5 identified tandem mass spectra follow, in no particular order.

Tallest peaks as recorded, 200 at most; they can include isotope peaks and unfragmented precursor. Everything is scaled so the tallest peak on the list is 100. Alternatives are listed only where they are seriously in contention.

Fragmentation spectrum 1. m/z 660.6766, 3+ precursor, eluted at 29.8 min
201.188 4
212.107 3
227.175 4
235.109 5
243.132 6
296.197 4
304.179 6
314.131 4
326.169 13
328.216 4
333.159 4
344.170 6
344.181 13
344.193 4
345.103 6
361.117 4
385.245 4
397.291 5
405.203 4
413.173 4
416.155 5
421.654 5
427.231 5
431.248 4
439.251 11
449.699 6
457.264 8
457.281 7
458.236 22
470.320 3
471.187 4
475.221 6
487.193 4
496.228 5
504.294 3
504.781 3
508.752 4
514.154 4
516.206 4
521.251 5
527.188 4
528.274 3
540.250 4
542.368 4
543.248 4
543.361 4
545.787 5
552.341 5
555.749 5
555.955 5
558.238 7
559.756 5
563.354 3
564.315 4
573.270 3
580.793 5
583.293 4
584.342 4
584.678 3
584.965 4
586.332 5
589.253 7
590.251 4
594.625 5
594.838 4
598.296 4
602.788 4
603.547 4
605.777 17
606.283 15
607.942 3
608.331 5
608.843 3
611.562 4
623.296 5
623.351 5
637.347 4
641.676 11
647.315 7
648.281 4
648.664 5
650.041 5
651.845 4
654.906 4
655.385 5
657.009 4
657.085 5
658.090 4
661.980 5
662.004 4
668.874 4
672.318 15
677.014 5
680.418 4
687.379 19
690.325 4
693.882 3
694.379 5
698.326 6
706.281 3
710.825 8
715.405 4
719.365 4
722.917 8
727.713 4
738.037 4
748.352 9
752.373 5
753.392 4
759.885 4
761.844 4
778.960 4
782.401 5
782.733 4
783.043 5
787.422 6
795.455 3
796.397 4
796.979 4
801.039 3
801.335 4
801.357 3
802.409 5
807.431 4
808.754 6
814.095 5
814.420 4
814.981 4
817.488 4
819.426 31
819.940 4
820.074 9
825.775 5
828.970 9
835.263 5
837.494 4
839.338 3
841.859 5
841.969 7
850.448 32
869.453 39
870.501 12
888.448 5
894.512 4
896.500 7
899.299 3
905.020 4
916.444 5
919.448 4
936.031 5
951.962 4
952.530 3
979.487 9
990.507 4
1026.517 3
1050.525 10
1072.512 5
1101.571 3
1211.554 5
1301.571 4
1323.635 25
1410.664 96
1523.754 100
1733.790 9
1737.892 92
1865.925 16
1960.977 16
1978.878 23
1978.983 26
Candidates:
1. LETILSLC(cam)AEYTKPEGR | very strong
Bonds covered: 12 of 16
Precursor neutral mass: 1979.008 Da
Peaks accounted for: IL internal = 227.175, b2 = 243.132, b3-H2O = 326.169, b3 = 344.181, y6²⁺ = 344.193, C(cam)AE internal = 361.117, b4-H2O = 439.251, b4 = 457.264, y4 = 458.236, b5-H2O = 552.341, y5 = 586.332, y10²⁺ = 605.777, y10²⁺ isotope = 606.283, y6 = 687.379, b13-NH3²⁺ = 753.392, y7 = 850.448, y15²⁺ = 869.453, y8 = 979.487, precursor²⁺ = 990.507, y9 = 1050.525, y11 = 1323.635, y12 = 1410.664, y13 = 1523.754, y15 = 1737.892

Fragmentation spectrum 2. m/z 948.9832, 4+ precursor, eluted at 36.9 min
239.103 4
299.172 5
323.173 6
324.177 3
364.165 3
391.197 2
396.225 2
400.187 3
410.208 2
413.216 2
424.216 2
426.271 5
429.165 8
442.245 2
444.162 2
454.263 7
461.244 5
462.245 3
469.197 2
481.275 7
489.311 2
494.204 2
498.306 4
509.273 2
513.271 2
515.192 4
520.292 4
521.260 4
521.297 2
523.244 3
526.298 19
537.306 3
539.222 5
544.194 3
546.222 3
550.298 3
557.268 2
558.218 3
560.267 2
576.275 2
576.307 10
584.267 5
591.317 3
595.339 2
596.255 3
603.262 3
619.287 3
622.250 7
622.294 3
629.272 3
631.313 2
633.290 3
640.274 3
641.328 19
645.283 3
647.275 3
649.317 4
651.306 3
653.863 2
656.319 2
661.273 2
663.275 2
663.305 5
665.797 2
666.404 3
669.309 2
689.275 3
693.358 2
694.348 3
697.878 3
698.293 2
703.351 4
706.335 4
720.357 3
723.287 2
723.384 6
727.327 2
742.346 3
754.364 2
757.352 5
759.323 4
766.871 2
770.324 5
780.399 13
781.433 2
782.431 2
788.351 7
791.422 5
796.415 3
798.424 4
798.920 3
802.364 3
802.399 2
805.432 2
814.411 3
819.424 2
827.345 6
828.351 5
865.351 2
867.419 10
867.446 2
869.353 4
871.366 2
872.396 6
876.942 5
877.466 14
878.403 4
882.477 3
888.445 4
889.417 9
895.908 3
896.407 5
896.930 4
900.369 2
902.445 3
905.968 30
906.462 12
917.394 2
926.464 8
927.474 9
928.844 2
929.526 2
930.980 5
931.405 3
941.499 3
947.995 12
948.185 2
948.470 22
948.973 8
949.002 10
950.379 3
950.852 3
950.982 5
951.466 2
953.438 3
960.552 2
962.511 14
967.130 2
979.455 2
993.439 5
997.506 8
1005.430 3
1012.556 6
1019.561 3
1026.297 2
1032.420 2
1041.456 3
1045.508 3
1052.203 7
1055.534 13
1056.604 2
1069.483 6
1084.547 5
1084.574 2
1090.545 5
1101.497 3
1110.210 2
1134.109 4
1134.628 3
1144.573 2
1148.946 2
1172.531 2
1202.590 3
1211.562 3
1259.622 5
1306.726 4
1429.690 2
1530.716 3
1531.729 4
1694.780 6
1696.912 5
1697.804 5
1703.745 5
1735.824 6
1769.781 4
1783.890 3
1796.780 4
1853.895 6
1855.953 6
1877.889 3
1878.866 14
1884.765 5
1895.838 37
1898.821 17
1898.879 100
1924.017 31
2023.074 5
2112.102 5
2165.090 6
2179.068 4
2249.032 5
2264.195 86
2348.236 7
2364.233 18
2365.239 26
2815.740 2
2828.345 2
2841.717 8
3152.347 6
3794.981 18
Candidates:
1. GIQNIDPESDPYVTPGSVLGGTTTSPIVDTDHQLLR | strong
Bonds covered: 18 of 35
Precursor neutral mass: 3791.904 Da
Peaks accounted for: b3 = 299.172, b4 = 413.216, DPES internal = 429.165, PGSVL internal = 454.263, PYVT internal = 461.244, PYVT internal isotope = 462.245, a5 = 498.306, b5-NH3 = 509.273, b5 = 526.298, b6 = 641.328, y11²⁺ = 653.863, y5 = 666.404, PESDPY internal = 689.275, b7-H2O = 720.357, y6 = 781.433, y14²⁺ = 798.424, y14²⁺ isotope = 798.920, b8 = 867.419, y16²⁺ = 877.466, y7 = 882.477, y17²⁺ = 905.968, y17²⁺ isotope = 906.462, y18²⁺ = 962.511, y8 = 997.506, b10 = 1069.483, y11 = 1306.726, y15 = 1696.912, y18 = 1924.017, y19 = 2023.074, y22 = 2264.195, y23-NH3 = 2348.236

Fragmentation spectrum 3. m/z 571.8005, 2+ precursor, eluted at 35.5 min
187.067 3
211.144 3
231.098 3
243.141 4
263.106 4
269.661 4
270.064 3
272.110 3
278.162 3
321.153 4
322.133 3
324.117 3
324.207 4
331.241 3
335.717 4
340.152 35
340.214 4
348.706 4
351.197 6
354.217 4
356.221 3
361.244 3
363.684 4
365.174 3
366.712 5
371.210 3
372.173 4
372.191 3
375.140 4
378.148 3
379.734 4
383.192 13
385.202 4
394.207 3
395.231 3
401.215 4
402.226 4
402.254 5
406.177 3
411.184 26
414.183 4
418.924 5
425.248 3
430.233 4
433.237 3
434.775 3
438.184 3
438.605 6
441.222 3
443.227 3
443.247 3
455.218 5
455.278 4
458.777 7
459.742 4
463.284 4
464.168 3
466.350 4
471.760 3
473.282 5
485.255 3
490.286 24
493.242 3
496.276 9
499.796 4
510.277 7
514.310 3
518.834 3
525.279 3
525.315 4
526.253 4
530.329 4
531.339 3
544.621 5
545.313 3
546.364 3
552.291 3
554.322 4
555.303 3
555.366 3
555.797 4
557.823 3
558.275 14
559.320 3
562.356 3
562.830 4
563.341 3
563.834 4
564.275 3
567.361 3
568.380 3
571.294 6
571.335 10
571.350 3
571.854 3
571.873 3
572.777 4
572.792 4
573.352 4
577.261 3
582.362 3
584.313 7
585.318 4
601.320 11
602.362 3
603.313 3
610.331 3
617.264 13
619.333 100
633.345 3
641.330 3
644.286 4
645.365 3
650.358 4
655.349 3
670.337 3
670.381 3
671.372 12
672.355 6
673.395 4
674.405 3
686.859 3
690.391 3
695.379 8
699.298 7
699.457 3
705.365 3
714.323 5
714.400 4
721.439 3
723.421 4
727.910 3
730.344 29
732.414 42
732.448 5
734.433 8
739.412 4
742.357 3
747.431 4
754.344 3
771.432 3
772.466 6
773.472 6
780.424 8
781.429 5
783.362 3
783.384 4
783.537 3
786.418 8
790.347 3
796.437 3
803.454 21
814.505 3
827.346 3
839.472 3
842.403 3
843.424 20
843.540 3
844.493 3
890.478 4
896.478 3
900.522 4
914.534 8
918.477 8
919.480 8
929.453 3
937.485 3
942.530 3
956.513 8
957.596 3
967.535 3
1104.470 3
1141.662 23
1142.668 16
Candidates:
1. (pyro)-QLDAIEETIK | very strong
Bonds covered: 6 of 9
Precursor neutral mass: 1141.586 Da
Peaks accounted for: b3 = 340.152, y3 = 361.244, y6²⁺ = 366.712, IEE internal = 372.173, a4 = 383.192, y7²⁺ = 402.226, b4 = 411.184, y8²⁺ = 459.742, y4 = 490.286, y5-H2O = 601.320, y5 = 619.333, y6-H2O = 714.400, y6 = 732.414, y7-NH3 = 786.418, y7 = 803.454, y8 = 918.477, y8 isotope = 919.480

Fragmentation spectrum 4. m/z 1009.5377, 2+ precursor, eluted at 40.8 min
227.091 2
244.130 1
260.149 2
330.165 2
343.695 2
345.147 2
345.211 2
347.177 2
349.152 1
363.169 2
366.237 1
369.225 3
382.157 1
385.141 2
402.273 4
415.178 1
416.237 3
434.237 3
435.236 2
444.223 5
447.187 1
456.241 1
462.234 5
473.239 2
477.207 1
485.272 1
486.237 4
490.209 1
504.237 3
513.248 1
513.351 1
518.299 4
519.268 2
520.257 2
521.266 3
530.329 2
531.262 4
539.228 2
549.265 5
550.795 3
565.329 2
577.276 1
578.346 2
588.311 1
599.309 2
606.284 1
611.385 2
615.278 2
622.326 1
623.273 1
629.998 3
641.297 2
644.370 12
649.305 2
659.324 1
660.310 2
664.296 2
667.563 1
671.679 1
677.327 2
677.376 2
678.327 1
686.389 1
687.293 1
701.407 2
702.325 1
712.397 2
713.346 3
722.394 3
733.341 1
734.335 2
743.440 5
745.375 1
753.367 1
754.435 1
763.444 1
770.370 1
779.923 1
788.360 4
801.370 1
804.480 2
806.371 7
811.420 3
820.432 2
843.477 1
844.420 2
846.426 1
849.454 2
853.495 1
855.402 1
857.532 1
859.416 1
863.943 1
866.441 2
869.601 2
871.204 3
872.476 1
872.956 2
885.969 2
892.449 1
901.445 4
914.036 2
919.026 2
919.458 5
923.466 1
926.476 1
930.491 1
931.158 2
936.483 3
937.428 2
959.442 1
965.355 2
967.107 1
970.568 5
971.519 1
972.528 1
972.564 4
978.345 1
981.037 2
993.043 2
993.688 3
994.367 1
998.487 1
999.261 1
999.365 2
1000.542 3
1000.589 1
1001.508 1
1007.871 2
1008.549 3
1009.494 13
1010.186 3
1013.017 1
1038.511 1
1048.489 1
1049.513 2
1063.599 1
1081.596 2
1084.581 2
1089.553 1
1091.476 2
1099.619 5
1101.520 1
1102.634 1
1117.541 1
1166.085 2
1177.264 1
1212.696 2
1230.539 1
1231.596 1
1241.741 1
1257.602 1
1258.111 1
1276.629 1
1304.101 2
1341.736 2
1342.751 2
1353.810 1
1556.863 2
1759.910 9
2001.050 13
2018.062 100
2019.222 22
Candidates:
1. GTVGFSGAELENLVNQAALK | very strong
Bonds covered: 13 of 19
Precursor neutral mass: 2017.061 Da
Peaks accounted for: GFSG internal = 349.152, FSGA internal = 363.169, y4 = 402.273, a5 = 434.237, b5-H2O = 444.223, b5 = 462.234, y5 = 530.329, b6-H2O = 531.262, b6 = 549.265, b7 = 606.284, y6 = 644.370, b8-H2O = 659.324, b8 = 677.327, b8 isotope = 678.327, y7 = 743.440, b9-H2O = 788.360, b9 = 806.371, b10-H2O = 901.445, b10 = 919.458, y18²⁺ = 930.491, y9 = 970.568, y19²⁺ = 981.037, precursor-H2O²⁺ = 1000.542, b11 = 1048.489, y10-H2O = 1081.596, y10 = 1099.619, y11 = 1212.696, b13-H2O = 1257.602, y12 = 1341.736, precursor = 2018.062

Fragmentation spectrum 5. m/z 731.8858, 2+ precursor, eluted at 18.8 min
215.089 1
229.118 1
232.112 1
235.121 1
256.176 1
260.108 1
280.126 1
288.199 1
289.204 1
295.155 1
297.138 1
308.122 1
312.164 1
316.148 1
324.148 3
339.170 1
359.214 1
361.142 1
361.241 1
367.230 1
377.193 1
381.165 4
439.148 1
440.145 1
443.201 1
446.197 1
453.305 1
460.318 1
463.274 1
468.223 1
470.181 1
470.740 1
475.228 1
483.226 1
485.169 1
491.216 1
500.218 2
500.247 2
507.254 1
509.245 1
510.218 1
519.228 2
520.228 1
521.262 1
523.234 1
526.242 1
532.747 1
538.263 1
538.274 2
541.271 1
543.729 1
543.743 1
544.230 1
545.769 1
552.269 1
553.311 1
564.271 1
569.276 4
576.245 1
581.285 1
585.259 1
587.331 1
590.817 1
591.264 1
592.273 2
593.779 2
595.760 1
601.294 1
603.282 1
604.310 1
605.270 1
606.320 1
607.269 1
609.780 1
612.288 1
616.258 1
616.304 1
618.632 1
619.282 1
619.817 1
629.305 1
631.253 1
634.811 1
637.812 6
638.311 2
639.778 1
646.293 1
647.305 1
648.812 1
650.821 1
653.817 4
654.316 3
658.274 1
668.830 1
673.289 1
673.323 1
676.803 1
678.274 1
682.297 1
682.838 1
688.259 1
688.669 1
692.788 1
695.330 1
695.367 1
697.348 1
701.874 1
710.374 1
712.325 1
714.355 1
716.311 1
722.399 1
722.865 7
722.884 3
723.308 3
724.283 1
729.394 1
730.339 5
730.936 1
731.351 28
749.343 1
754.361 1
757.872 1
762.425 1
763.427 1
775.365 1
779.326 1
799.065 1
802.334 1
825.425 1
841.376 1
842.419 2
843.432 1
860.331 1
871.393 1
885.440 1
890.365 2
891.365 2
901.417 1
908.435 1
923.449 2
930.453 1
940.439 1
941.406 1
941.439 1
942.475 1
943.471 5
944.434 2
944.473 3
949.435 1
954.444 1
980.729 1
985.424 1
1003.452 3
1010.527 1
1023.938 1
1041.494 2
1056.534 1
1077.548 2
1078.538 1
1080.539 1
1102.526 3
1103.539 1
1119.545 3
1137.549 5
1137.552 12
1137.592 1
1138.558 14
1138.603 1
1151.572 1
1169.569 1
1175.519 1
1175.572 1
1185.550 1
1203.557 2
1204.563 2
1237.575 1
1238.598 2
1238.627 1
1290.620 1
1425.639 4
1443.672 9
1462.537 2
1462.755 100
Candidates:
1. VREDTEC(cam)LVTIK | strong
Bonds covered: 8 of 11
Precursor neutral mass: 1461.757 Da
Peaks accounted for: b2 = 256.176, y3 = 361.241, y4 = 460.318, b4-NH3 = 483.226, b4 = 500.247, b10-NH3²⁺ = 593.779, b5 = 601.294, b6-H2O = 712.325, precursor-H2O²⁺ = 722.884, b7 = 890.365, b7 isotope = 891.365, b8-H2O = 985.424, b8 = 1003.452, y9 = 1078.538, b9 = 1102.526, b9 isotope = 1103.539, a10 = 1175.572, b10-H2O = 1185.550, b10 = 1203.557, b10 isotope = 1204.563, precursor = 1462.755

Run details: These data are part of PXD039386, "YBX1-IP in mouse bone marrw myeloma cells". Organism: Mus musculus. The sample: material: bone marrow myeloma cells; treatment: immunoprecipitation with anti-YBX1 antibody; extract: YBX1 immunoprecipitate, in-gel trypsin digest. The digesting enzyme was trypsin. These are CID spectra acquired on Q Exactive HF.